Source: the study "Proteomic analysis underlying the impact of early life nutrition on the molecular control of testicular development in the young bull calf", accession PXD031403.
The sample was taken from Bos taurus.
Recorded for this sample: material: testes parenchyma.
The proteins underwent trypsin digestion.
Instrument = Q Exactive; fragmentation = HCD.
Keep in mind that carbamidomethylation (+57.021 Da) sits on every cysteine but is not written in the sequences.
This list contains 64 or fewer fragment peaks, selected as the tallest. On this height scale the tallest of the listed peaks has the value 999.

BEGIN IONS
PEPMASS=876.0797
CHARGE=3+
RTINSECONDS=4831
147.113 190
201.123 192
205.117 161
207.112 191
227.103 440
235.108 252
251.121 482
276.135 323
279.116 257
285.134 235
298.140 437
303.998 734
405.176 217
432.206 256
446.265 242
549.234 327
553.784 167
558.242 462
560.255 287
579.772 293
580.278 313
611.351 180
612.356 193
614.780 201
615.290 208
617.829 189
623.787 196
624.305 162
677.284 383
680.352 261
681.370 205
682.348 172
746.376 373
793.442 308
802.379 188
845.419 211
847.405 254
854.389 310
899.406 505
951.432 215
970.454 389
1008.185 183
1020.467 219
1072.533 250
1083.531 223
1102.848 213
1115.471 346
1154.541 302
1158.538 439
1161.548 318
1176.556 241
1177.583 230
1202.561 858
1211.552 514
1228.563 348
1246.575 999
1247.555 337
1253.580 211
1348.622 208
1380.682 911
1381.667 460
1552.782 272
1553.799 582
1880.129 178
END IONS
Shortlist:
- FHFQGPCGTTLPEALAPHETETVS, 90%
Modifications: only the fixed ones
Formula: C116H172N30O38S
Intensity explained: 36%
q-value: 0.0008
Source protein: NAD-dependent protein deacylase sirtuin-5, mitochondrial (SIRT5, Q3ZBQ0)
Residues: 287-310
Organism: Bos taurus
Residues the ladder does not order: F1-H2, G5-L11, P12-A14, P17-T22, V23-S24
Peak annotations:
b11: 1246.58
y13: 1380.68
b22-H2O²⁺: 1202.56
b22²⁺: 1211.55
y8: 899.41
b10-H2O²⁺: 558.24
int(PEA): 298.14
y9: 970.45
b11-H2O: 1228.56
b10-H2O: 1115.47
b4: 560.26
b3: 432.21
b2: 285.13
y10: 1083.53
b11-H2O²⁺: 614.78
b11²⁺: 623.79
y2: 205.12